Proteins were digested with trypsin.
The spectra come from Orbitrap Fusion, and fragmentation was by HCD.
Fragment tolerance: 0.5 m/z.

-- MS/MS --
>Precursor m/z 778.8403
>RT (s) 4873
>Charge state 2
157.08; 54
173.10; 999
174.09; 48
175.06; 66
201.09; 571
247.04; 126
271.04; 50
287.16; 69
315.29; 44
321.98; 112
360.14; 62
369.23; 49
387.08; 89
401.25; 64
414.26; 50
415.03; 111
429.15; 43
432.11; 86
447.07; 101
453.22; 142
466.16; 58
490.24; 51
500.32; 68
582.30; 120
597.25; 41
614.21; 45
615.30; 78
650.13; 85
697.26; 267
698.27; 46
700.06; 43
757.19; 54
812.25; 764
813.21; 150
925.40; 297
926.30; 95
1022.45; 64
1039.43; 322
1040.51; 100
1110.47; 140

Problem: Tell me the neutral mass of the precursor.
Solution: The expression (m/z − 1.00728) × 2 evaluates to 1555.666 Da.

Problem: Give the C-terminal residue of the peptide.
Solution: Residue: arginine (R).

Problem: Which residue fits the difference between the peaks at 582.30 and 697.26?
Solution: Delta = 114.96; match: aspartate (D) (residue mass 115.03).

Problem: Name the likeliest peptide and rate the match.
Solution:
- SLMDANIDDEMFR - high

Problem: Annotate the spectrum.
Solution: 157.08 -> y1-H2O | 173.10 -> a2 | 175.06 -> y1 | 201.09 -> b2 | 321.98 -> y2 | 429.15 -> b4-H2O | 447.07 -> b4 | 453.22 -> y3 | 490.24 -> a5 | 500.32 -> b5-H2O | 582.30 -> y4 | 614.21 -> b6-H2O | 615.30 -> b6-NH3 | 697.26 -> y5 | 698.27 -> y5 iso1 | 812.25 -> y6 | 813.21 -> y6 iso1 | 925.40 -> y7 | 926.30 -> y7 iso1 | 1022.45 -> y8-NH3 | 1039.43 -> y8 | 1040.51 -> y8 iso1 | 1110.47 -> y9

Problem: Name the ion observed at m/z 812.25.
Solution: At m/z 812.25 the ion is y6, which denotes the last 6 residues (DDEMFR), charge 1+.